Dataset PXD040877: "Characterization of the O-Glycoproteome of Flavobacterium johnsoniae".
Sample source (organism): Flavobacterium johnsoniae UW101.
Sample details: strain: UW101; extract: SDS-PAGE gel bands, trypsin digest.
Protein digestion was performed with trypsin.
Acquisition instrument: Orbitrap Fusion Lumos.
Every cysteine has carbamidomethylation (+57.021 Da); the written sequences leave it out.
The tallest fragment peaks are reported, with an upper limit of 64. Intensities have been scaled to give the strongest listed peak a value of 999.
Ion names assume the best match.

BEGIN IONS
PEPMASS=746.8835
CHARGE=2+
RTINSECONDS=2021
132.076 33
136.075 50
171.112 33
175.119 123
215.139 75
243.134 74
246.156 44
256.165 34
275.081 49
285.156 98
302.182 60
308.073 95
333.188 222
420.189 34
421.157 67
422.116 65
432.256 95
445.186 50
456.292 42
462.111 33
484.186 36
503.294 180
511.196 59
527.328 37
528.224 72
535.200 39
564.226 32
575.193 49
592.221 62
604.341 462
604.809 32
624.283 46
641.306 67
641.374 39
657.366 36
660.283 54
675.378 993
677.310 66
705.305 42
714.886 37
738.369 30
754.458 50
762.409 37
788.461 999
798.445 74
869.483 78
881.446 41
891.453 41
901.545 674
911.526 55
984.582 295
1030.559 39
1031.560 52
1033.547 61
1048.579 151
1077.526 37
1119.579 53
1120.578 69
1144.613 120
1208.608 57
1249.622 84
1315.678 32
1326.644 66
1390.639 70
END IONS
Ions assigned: 175.119 = y1+ +R, 246.156 = y2+ +A, 333.188 = y3+ +S, 432.256 = y4+ +V, 503.294 = y5+ +A, 604.341 = y6+ +T, 675.378 = y7+ +A, 788.461 = y8+ +L, 901.545 = y9+ +L, 1048.579 = y10+ +M(ox), 1208.608 = y11+ +C, 604.809 = y11++, 171.112 = b2+ +LG, 285.156 = b3+ +N, 445.186 = b4+ +C, 592.221 = b5+ +M(ox), 705.305 = b6+ +L, 657.366 = y7-H2O+, 984.582 = y10-CH4SO+, 1031.560 = y10-NH3+, 1144.613 = y11-CH4SO+, 1315.678 = y13-CH4SO+, 528.224 = b5-CH4SO+, 575.193 = b5-NH3+, 641.306 = b6-CH4SO+, 564.226 = a5+, 677.310 = a6+, 714.886 = p-CH4SO++, 738.369 = p-NH3++, 275.081 = int(NC), 308.073 = int(CM(ox)), 421.157 = int(CM(ox)L), 422.116 = int(NCM(ox)), 535.200 = int(NCM(ox)L)
Call: LGNCM(ox)LLATAVSAR
Match probability: 99%
Formula: C61H109N19O20S2
Precursor error: -0.9 ppm
Explained intensity: 78%
Backbone bonds with an ion: 12 of 13
Source protein: Polyribonucleotide nucleotidyltransferase (pnp, A5FJZ1)
Measured neutral mass: 1491.752 Da
Order taken from the database: L1-G2